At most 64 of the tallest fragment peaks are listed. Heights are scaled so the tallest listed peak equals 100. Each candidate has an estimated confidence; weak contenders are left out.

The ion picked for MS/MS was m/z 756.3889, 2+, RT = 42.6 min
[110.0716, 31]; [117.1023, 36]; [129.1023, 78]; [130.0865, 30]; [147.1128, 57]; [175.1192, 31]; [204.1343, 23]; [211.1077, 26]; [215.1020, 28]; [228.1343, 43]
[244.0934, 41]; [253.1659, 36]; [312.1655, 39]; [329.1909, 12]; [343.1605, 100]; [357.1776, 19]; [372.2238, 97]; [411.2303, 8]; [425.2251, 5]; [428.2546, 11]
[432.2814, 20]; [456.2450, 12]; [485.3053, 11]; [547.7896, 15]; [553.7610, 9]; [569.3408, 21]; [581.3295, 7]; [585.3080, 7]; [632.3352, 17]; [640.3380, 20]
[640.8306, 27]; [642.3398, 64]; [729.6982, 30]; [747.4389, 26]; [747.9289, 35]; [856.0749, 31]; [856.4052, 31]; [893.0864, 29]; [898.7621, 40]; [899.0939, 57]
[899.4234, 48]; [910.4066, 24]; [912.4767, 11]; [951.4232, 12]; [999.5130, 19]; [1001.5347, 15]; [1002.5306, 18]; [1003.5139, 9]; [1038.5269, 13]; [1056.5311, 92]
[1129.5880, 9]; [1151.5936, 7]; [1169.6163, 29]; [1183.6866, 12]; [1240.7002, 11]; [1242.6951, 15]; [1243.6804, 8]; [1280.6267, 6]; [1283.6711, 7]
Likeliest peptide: VDQLGSDDIHTALK (prob. 99%)
Molecular formula: C64H106N18O24
Calculated mass: 1510.7627 Da
Intensity explained: 38%
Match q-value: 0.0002
Organism: Mus musculus
Measured neutral mass: 1510.763 Da
Matched peaks:
b3: 343.1605
y10: 1056.5311
y1-H2O: 129.1023
y1: 147.1128
immonium H: 110.0716
y1-NH3: 130.0865
y11: 1169.6163
b2: 215.1020
y12-NH3++: 640.8306
y5: 569.3408
y4: 432.2814
y12-H2O++: 640.3380
int DQL: 357.1776
y9: 999.5130
y10-H2O: 1038.5269
b4: 456.2450
y8: 912.4767
y11++: 585.3080
Probably mixed in: LRLQAQSLSSVGPR [z=2] - y1 175.1192, y3 329.1909, y10 1001.5347, y11 1129.5880, b12 1240.7002

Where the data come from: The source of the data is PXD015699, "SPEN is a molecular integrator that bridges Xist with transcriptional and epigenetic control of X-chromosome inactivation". Source organism: Mus musculus. Recorded for this sample: material: nuclear extract; extract: GFP-trap immunoprecipitate. The protease here was trypsin. The mass spectrometer used was Q Exactive HF-X, with HCD as the fragmentation method.